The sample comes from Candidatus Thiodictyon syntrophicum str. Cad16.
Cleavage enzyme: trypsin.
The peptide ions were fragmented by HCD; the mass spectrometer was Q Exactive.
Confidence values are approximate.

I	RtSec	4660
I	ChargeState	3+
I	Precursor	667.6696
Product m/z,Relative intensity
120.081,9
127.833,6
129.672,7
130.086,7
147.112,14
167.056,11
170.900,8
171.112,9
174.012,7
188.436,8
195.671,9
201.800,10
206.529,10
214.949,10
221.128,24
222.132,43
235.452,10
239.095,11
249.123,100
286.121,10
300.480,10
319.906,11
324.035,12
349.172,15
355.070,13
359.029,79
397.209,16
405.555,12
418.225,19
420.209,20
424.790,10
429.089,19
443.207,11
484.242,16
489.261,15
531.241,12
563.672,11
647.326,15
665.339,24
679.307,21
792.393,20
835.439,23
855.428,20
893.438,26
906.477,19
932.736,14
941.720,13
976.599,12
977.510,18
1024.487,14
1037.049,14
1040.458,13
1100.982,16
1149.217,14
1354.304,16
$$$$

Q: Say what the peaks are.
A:
147.112,y1
349.172,y3
420.209,y4
679.307,y6
792.393,y7
893.438,y8
1024.487,y9
665.339,b7
835.439,b9
418.225,b9++
906.477,b10
977.510,b11
489.261,b11++
130.086,y1-NH3
531.241,y5-NH3
647.326,b7-H2O

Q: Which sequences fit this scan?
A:
  NAHGLTALGAAMTLMQASDK | 99%

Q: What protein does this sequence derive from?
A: Pyruvate, phosphate dikinase (THSYN_04510, A0A2K8U4G1), residues 651 to 670 (shared; other genes: 1).

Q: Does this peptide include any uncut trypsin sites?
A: No site was missed.

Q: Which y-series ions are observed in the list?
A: y1, y3, y4, y6, y7, y8 and y9.

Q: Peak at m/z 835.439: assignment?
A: Ion: b9. m/z: 835.439. Corresponds to the first 9 residues (NAHGLTALG), charge 1+.